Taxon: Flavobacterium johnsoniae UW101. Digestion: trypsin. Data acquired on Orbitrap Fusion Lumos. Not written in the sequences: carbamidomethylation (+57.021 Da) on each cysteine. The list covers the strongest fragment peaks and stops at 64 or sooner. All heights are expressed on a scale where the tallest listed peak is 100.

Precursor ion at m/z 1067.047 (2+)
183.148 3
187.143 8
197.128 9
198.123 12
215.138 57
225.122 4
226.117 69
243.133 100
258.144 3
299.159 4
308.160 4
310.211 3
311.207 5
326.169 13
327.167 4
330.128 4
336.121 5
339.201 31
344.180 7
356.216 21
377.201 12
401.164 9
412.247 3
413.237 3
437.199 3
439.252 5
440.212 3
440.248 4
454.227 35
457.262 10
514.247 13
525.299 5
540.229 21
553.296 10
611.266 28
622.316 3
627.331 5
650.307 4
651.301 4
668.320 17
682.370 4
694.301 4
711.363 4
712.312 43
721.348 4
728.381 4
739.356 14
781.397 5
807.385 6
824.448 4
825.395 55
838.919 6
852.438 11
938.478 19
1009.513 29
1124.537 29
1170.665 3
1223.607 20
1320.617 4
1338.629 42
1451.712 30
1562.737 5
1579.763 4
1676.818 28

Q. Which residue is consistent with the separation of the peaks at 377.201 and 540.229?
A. They sit 163.028 apart, and that matches methionine (M) with dioxidation (residue mass 163.030).

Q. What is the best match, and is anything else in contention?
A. IELTPQIDVDAILTAM[+31.9898]TEK, good, 90%

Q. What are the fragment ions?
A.
  198.123 internal-PQ-CO
  215.138 a2
  225.122 b2-H2O
  226.117 internal-PQ
  243.133 b2
  258.144 y2-H2O
  326.169 internal-ELT-H2O
  330.128 internal-DVD
  336.121 internal-TAM[+31.9898]
  339.201 internal-PQI
  344.180 internal-ELT
  356.216 b3
  377.201 y3
  401.164 internal-DVDA
  413.237 internal-DAIL
  439.252 b4-H2O
  440.248 internal-LTPQ
  454.227 internal-PQID
  457.262 b4
  540.229 y4
  553.296 internal-PQIDV
  611.266 y5
  668.320 internal-PQIDVD
  682.370 b6
  694.301 y6-H2O
  712.312 y6
  781.397 y14-H2O++
  807.385 y7-H2O
  825.395 y7
  838.919 y15++
  938.478 y8
  1009.513 y9
  1124.537 y10
  1223.607 y11
  1320.617 y12-H2O
  1338.629 y12
  1451.712 y13
  1562.737 y14-NH3
  1579.763 y14
  1676.818 y15